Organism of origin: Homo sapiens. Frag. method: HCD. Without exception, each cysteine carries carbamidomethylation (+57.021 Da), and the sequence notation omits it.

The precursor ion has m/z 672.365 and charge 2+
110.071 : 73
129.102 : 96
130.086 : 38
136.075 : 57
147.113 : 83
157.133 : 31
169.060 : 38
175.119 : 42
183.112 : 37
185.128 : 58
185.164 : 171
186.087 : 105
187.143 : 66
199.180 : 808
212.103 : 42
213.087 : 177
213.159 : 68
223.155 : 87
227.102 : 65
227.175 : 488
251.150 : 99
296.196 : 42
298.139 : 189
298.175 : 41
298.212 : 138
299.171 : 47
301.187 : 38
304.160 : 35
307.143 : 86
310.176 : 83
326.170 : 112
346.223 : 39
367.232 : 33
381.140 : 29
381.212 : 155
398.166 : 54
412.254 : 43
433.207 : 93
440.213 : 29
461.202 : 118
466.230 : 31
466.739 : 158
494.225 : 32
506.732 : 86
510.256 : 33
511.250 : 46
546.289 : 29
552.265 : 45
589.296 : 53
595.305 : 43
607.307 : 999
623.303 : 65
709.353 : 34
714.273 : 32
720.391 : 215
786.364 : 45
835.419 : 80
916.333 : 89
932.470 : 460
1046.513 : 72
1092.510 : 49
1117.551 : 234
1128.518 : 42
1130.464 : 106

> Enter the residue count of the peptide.
12 residues.

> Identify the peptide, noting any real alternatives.
IIANPDIPEAYK
Reliability: high
Runners-up: none close

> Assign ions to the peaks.
y5 (607.307); a2 (199.180); b2 (227.175); y8 (932.470); y10 (1117.551); y6 (720.391); PEA internal (298.139); PD internal (213.087); y8^2 (466.739); y3 (381.212); b3 (298.212); PEAY internal (461.202); PDI internal (326.170); AN internal (186.087); y1-H2O (129.102); y2 (310.176); y1 (147.113); y7 (835.419); y9 (1046.513); PDIPEA internal (623.303); PE internal (227.102); IA internal (185.128); imm(Y) (136.075); ANPD internal (398.166); y5-H2O (589.296); IAN internal (299.171); PDIPE internal (552.265); b4 (412.254); NP internal (212.103); y1-NH3 (130.086); y4 (510.256); IA-CO internal (157.133); NPDI internal (440.213)